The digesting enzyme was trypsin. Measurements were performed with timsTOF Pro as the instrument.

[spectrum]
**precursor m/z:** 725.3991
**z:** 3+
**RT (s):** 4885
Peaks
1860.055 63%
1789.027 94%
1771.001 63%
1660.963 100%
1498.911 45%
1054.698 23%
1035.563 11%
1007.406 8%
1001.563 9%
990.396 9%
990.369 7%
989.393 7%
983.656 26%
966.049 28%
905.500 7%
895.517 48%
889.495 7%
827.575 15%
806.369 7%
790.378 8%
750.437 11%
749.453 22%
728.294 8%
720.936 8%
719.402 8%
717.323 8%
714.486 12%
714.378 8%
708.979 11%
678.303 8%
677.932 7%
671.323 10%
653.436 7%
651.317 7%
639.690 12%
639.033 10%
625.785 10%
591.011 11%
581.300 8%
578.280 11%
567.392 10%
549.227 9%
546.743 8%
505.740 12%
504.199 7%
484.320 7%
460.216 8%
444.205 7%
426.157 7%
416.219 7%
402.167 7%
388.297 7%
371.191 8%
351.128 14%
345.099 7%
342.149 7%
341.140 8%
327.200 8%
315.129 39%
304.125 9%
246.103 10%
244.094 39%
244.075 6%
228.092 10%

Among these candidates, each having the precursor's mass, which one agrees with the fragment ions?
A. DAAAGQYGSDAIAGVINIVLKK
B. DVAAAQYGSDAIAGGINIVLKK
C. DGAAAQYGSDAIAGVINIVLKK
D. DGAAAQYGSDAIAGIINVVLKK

DGAAAQYGSDAIAGVINIVLKK, option C.

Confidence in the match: very strong
Identified fragments: {"244.09": "b(3)", "315.13": "b(4)", "327.20": "internal VIN", "371.19": "internal DAIA", "388.30": "y(3)", "714.49": "y(6)", "719.40": "prec-H2O(3+)", "720.94": "y(14)(2+)", "749.45": "y(15)(2+)", "827.58": "y(7)", "966.05": "y(19)(2+)", "983.66": "y(9)", "989.39": "b(11)-H2O", "990.37": "b(11)-NH3", "1001.56": "y(20)(2+)", "1007.41": "b(11)", "1054.70": "y(10)", "1660.96": "y(16)", "1771.00": "y(17)-H2O", "1789.03": "y(17)", "1860.06": "y(18)"}